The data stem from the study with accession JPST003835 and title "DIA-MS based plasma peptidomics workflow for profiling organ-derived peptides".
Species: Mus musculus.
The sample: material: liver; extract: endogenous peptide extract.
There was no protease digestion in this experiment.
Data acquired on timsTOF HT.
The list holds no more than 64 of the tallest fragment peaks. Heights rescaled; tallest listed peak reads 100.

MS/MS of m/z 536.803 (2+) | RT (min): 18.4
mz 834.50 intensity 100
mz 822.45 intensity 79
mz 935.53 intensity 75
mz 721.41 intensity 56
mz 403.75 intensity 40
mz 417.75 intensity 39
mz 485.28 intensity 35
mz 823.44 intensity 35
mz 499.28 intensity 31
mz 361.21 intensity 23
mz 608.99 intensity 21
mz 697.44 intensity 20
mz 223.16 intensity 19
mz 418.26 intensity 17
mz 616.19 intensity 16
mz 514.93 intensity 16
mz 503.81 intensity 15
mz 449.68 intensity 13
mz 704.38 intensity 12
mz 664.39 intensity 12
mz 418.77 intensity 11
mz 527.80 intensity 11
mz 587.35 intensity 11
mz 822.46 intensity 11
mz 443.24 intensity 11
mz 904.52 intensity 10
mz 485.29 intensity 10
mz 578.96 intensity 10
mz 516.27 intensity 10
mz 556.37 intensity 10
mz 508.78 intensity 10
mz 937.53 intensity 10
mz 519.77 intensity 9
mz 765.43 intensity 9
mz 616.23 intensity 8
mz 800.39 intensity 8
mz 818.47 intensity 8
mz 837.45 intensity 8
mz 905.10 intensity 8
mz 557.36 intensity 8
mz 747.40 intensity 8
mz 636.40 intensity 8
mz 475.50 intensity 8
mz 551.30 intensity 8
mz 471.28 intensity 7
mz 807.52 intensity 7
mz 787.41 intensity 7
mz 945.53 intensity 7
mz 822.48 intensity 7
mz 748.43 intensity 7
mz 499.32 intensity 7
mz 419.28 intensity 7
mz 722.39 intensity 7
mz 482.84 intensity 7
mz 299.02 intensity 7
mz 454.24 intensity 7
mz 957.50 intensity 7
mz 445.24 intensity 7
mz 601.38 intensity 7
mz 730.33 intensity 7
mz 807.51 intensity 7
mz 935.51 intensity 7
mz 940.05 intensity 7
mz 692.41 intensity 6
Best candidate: HLGRSLGLYG (very strong)
Modified residues: none; Elemental formula: C48H77N15O13; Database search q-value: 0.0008; Precursor neutral mass: 1071.591 Da; Residues whose order the peaks leave open: R4-S5
Fragment assignments: a2 (223.16); b7²⁺ (361.21); b8²⁺ (417.75); b9²⁺ (499.28); precursor-H2O²⁺ (527.80); b5 (551.30); a6 (636.40); b6 (664.39); b7-NH3 (704.38); b7 (721.41); y7 (765.43); y8 (822.45); b8 (834.50); y9 (935.53)